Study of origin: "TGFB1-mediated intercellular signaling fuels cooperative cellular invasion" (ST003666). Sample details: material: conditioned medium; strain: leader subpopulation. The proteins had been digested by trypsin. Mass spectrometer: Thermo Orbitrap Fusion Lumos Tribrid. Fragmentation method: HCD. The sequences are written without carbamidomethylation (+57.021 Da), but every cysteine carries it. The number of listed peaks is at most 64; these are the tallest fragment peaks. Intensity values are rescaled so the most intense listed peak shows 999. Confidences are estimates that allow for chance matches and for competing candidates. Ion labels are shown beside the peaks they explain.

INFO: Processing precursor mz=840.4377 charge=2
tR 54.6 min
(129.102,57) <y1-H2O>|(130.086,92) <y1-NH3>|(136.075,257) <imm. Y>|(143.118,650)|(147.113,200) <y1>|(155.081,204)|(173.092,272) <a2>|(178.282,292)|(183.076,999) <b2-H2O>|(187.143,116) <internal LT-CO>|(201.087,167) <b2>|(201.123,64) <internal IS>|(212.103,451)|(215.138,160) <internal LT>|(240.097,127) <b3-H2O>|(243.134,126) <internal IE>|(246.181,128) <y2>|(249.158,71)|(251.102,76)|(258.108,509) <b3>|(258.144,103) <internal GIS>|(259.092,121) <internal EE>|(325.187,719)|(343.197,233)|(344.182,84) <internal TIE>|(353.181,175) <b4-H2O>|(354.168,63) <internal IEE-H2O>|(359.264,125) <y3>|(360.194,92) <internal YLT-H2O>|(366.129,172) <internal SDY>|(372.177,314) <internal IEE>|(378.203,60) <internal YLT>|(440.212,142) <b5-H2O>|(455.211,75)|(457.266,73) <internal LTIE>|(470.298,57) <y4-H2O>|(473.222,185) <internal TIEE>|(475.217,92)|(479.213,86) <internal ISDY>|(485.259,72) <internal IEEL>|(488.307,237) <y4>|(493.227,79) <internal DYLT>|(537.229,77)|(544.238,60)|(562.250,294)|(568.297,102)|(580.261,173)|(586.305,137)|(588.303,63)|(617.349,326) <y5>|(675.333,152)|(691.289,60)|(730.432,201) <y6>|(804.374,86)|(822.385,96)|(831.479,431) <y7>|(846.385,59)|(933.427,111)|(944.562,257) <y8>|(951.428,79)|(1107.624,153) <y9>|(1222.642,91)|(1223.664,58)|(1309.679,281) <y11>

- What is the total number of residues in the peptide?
  Number of residues: 15.

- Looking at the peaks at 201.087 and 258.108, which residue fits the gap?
  Subtraction gives 57.021, which matches the residue mass of glycine (G) (57.021).

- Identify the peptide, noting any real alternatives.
  EAGISDYLTIEELVK - high

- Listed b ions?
  b2 and b3.